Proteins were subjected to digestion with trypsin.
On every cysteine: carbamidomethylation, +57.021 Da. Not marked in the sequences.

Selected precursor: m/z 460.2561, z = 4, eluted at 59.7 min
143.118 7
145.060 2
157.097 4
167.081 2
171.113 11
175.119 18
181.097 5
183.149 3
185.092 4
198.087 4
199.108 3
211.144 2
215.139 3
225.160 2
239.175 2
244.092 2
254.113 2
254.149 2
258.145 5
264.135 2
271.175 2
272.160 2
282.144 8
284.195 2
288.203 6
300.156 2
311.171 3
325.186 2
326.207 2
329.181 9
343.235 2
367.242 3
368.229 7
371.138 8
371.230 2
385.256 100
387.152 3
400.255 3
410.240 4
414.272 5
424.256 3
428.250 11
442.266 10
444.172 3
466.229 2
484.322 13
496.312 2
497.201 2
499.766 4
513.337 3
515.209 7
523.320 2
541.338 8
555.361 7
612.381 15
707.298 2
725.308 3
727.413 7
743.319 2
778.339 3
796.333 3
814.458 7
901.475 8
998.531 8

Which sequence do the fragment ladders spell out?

Neutral mass 1836.995 Da (precursor m/z 460.2561, 4+).

y series from the C-terminal end, starting value H2O + H+ (19.018):
y1 175.119: +156.101 = R
y2 288.203: +113.084 = L/I
y3 385.256: +97.053 = P
y4 484.322: +99.066 = V
y5 555.361: +71.039 = A
y6 612.381: +57.020 = G
y7 727.413: +115.032 = possibly D
y9 901.475: +174.062 = possibly S + S
y10 998.531: +97.056 = P
From the last y ion to the intact peptide (MH+): 839.47 = a gap that this step does not resolve

b ladder as read from the N-terminus, with a proton (1.007) as the base:
b2 171.113: +170.106 = a gap that could be A + V, or G + L/I
b3 284.195: +113.082 = L/I
b5 442.266: +158.071 = a gap that could be A + S, or G + T
b6 541.338: +99.072 = V

Across the two ladders, b 541.338 to the complement of y 998.531: 299.14 = a gap that this step does not resolve

Sequence with mass gaps: [170.106]L[158.071]V[299.14]P[174.062][115.032]GAVPLR. I and L are not distinguished.

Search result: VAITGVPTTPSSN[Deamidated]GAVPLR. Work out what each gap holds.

VA weighs 170.106, for the gap of 170.106.
TG weighs 158.069, for the gap of 158.071.
PTT weighs 299.148, for the gap of 299.14.
SS weighs 174.064, for the gap of 174.062.
N[Deamidated] weighs 115.027, for the gap of 115.032.
Its calculated mass is 1836.995 Da, and the precursor gives 1836.995.

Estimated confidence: 99%
Identified fragments:
* 385.26 = y3
* 175.12 = y1
* 612.38 = y6
* 484.32 = y4
* 171.11 = b2
* 442.27 = b5
* 998.53 = y10
* 901.48 = y9
* 282.14 = internal PTT-18
* 541.34 = b6
* 143.12 = a2
* 727.41 = y7
* 515.21 = internal PSSN[Deamidated]GA
* 555.36 = y5
* 368.23 = y3-17
* 288.20 = y2
* 258.15 = internal TGV
* 181.10 = internal PT-18
* 414.27 = a5
* 185.09 = internal PS
* 157.10 = internal GV
* 499.77 = y10(2+)
* 387.15 = internal PSSN[Deamidated]
* 444.17 = internal PSSN[Deamidated]G
* 367.24 = y3-18
* 215.14 = internal IT
* 424.26 = b5-18
* 199.11 = internal PT
* 183.15 = internal PL-28
* 513.34 = a6
* 271.18 = y2-17
* 254.15 = internal GVP
* 300.16 = internal PTT
* 284.20 = b3
* 211.14 = internal PL
* 272.16 = internal ITG
* 523.32 = b6-18
* 325.19 = internal GAVP
* 167.08 = internal PS-18
* 244.09 = internal N[Deamidated]GA
* 371.23 = internal ITGV